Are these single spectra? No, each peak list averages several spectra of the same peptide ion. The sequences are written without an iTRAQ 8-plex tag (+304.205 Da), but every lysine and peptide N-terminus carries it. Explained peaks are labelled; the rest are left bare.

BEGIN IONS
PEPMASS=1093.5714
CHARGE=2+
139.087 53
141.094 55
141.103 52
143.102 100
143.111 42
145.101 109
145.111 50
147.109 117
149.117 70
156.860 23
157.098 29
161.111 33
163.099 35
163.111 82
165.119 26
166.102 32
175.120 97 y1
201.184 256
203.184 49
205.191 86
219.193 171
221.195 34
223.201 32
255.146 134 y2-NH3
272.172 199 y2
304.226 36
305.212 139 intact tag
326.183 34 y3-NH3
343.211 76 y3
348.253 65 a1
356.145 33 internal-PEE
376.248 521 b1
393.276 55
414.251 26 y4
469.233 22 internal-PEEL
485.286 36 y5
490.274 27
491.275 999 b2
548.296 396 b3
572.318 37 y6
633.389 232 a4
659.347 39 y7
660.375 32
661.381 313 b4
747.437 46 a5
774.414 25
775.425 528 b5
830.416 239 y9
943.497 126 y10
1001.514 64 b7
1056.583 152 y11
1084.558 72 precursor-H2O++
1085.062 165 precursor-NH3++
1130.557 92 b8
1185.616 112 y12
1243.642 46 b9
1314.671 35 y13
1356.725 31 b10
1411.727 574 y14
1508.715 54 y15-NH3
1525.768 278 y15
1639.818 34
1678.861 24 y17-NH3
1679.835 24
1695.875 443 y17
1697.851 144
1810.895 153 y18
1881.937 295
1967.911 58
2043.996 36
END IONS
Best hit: ADGINPEELLGNSSAAAPR
Estimated confidence: 99%
PTMs: only the fixed ones; Monoisotopic mass: 2185.1282 Da; Explained intensity: 74%; Bonds covered: 17 of 18; Protein: DNA-binding protein StpA (stpA, P0ACG1); Stretches of unproven order: G11-N12

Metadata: Organism(s): Escherichia coli. Tandem mass spectra were obtained by HCD.